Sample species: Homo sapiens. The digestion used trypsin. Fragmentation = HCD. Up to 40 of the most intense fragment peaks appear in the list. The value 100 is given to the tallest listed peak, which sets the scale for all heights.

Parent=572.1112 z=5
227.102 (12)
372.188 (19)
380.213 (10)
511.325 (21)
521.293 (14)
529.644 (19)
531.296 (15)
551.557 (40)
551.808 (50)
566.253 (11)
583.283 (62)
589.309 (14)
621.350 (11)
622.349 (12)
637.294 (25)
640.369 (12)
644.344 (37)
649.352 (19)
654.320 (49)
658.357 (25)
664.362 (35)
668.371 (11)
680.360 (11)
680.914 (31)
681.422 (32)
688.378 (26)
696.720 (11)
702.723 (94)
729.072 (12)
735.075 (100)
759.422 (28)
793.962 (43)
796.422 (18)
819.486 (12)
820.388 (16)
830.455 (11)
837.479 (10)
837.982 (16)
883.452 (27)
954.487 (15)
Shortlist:
#1 KQDPNAPPQNRIPLPELKDSDKLDK (90%)
Mass error: +1.9 ppm
Matched intensity: 42%
From protein: Transcription initiation factor TFIID subunit 5 (TAF5, Q15542)
Precursor neutral mass: 2855.520 Da
Order not shown by the fragments: K1-D3, P4-N5, P8-I12, P13-L14, P15-E16, L17-K25
Peak assignments:
735.075: y(19)(3+)
702.723: y(18)(3+)
583.283: b(5)
654.320: b(6)
644.344: y(11)(2+)
637.294: b(6)-NH3
372.188: b(3)
531.296: y(9)(2+)
227.102: internal PE
680.360: b(12)(2+)
566.253: b(5)-NH3